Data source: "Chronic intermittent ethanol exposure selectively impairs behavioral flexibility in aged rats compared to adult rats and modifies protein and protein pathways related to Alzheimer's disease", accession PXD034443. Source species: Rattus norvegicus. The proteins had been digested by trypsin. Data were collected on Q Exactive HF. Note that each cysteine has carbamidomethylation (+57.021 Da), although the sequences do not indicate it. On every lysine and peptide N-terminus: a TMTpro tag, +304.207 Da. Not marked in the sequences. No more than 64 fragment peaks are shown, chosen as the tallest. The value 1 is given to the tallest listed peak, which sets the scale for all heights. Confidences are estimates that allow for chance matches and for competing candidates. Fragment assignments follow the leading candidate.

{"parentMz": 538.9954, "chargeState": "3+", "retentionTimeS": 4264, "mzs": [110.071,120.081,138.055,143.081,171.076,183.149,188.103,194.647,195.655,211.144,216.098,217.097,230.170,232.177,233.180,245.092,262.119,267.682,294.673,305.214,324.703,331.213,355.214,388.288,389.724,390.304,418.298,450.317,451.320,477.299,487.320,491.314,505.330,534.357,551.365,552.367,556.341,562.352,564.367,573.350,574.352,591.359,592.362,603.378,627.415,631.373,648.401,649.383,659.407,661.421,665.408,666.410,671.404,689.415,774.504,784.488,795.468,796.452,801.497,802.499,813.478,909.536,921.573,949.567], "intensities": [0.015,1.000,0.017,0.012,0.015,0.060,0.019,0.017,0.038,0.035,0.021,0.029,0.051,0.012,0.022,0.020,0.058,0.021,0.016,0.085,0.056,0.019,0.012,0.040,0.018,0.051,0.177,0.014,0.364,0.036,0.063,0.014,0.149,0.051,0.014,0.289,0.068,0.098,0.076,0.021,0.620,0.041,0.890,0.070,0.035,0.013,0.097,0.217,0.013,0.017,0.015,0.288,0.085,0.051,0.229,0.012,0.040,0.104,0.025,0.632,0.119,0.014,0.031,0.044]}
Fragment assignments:
y1	451.320
y2	552.367
y3	666.410
y4	813.478
b1	418.298
b2	505.330
b3	592.362
b4	689.415
b5	802.499
b6	949.567
y2-H2O	534.357
y2-H2O^2+	267.682
y3-H2O	648.401
y3-NH3	649.383
y3-H2O^2+	324.703
y4-H2O	795.468
y4-NH3	796.452
y5-NH3	909.536
b2-H2O	487.320
b3-H2O	574.352
b4-H2O	671.404
b5-H2O	784.488
a1	390.304
a3	564.367
a4	661.421
a5	774.504
a6	921.573
internal PL-CO	183.149
internal NT-CO	188.103
internal PL	211.144
internal NT	216.098
internal FN	262.119
immonium F	120.081
whole tag	305.214
Plausible peptides:
* ISSPLFNTK: 99%
Modifications: only the fixed ones | Calculated monoisotopic mass: 1613.9638 Da | Matched intensity: 88% | Bond coverage: 8 of 8 | Organism: Rattus norvegicus | Measured neutral mass: 1613.964 Da | Order taken from the database: none